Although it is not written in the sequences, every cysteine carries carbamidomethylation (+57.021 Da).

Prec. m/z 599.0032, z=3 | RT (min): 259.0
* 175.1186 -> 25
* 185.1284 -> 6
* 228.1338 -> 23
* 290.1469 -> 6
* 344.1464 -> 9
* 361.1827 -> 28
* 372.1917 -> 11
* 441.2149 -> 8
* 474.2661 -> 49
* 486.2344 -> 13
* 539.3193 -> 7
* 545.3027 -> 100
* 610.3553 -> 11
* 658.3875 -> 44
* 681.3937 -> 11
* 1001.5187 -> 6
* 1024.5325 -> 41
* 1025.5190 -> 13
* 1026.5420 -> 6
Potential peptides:
* APASVLAALDDLLAIADR, probability 0.99
Modified residues: none
Molecular formula: C79H135N21O26
Calculated monoisotopic mass: 1793.9887 Da
Precursor error: -0.5 ppm
Intensity explained: 82%
Bond coverage: 11 of 17
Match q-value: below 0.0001
Protein match: ATP phosphoribosyltransferase regulatory subunit (hisZ, Q88DD7)
Protein's organism: Pseudomonas putida
Measured neutral mass: 1793.988 Da
Residues whose order the peaks leave open: A1-L6
Explained peaks: 175.1186 is y(1) +R | 290.1469 is y(2) +D | 361.1827 is y(3) +A | 474.2661 is y(4) +I | 545.3027 is y(5) +A | 658.3875 is y(6) +L | 1001.5187 is y(9) +DDL | 539.3193 is b(6) | 610.3553 is b(7) +A | 681.3937 is b(8) +A | 1024.5325 is b(11) +LDD | 185.1284 is internal-LA | 344.1464 is internal-LDD

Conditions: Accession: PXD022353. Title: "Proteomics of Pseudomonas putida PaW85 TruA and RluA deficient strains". The sample derives from Pseudomonas putida KT2440. Digestion was done with trypsin. The experiment used LTQ Orbitrap XL as its mass spectrometer.